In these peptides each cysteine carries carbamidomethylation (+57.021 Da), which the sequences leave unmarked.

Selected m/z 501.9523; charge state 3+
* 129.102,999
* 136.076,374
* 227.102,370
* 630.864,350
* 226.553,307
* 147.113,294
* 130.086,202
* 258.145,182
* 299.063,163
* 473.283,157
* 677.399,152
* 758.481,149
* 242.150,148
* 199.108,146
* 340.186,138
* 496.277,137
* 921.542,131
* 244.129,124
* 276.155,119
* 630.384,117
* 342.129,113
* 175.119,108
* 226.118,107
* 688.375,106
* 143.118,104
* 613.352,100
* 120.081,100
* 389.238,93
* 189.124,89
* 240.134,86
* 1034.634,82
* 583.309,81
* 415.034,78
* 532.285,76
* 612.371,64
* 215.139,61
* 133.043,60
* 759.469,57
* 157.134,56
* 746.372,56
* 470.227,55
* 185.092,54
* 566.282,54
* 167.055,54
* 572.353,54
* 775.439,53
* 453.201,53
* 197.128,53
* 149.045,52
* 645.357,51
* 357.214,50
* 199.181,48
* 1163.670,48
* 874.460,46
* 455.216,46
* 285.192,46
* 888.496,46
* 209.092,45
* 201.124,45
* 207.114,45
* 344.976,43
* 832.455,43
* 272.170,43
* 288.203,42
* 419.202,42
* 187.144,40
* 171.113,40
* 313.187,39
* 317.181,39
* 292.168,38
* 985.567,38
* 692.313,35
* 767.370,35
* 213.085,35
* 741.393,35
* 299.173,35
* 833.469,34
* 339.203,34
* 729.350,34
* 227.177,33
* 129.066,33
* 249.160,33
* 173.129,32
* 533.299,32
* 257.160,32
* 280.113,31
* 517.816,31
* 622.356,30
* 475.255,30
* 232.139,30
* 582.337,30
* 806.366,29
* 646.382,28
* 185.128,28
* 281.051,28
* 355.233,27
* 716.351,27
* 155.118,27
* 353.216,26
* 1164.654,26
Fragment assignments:
* 147.11 = y1 +K
* 276.16 = y2 +E
* 389.24 = y3 +L
* 630.38 = y5 +QL
* 758.48 = y6 +K
* 921.54 = y7 +Y
* 1034.63 = y8 +L
* 517.82 = y8^2
* 1163.67 = y9 +E
* 582.34 = y9^2
* 630.86 = y10^2 +P
* 688.38 = y11^2 +D
* 244.13 = b2 +KD
* 470.23 = b4 +PE
* 583.31 = b5 +L
* 746.37 = b6 +Y
* 874.46 = b7 +K
* 129.10 = y1-18
* 130.09 = y1-17
* 258.15 = y2-18
* 612.37 = y5-18
* 613.35 = y5-17
* 622.36 = y10-17^2
* 226.12 = b2-18
* 227.10 = b2-17
* 453.20 = b4-17
* 566.28 = b5-17
* 729.35 = b6-17
* 313.19 = a3
* 496.28 = precursor-17^3
* 185.09 = int DP-28
* 199.18 = int LL-28
* 213.09 = int DP
* 227.18 = int LL
* 242.15 = int QL
* 257.16 = int KQ
* 292.17 = int YK
* 340.19 = int PEL
* 342.13 = int DPE
* 355.23 = int QLL
* 455.22 = int DPEL
* 136.08 = immonium Y
Best match: KDPELYKQLLEK - 99%
Modifications: none; Molecular formula: C69H114N16O21; Precursor mass error: +0.4 ppm; Intensity explained: 61%; Bonds covered: 10 of 11; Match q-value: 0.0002; Organism: Fervidobacterium changbaicum; Precursor neutral mass: 1502.835 Da; Residues the ladder does not order: Q8-L9

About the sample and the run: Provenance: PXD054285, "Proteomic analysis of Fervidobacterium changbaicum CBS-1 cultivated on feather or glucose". Organism of origin: Fervidobacterium changbaicum. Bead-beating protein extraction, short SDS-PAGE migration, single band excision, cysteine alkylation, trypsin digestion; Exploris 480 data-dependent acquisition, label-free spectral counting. Recorded for this sample: strain: CBS-1; genome: CP026721. Protein digestion was performed with trypsin. Instrument for these spectra: Orbitrap Exploris 480.